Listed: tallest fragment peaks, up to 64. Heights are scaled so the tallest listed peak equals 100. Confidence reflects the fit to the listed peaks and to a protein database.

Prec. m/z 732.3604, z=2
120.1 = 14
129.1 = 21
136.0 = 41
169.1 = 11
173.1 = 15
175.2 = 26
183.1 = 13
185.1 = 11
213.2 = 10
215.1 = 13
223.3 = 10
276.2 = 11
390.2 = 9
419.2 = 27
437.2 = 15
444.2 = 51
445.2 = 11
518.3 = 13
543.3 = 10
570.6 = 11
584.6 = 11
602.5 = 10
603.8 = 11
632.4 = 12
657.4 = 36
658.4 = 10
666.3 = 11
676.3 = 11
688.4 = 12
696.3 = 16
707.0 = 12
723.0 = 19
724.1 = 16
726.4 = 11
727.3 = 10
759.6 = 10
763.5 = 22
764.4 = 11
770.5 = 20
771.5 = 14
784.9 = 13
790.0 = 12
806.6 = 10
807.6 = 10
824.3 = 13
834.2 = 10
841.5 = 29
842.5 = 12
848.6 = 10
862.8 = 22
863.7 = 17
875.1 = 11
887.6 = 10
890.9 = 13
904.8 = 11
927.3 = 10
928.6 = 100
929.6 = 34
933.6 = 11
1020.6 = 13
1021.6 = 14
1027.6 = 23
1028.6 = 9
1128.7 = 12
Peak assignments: 175.2 y1 +R, 444.2 y4 +PGD, 543.3 y5 +V, 657.4 y6 +N, 770.5 y7 +L, 841.5 y8 +A, 928.6 y9 +S, 1027.6 y10 +V, 1128.7 y11 +T, 173.1 b2 +DG, 437.2 b4 +YT, 1020.6 b10, 419.2 b4-18, 518.3 b5-18, 676.3 b7-18, 136.0 imm. Y, 445.2 y4+i, 658.4 y6+i, 842.5 y8+i, 929.6 y9+i, 1028.6 y10+i
Call: DGYTVSALNVPGDR (high)
Modified residues: none; Share of listed intensity explained: 49%; Bond coverage: 10 of 13; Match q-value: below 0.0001; Protein's organism: Toxoplasma gondii; Order taken from the database: D1-G2, P11-D13

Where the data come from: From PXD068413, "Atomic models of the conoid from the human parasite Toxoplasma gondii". Sample origin: Toxoplasma gondii. Enzyme used for proteolysis: trypsin. Spectra from Orbitrap Eclipse. MS2 resolution: low (0.5 m/z tolerance).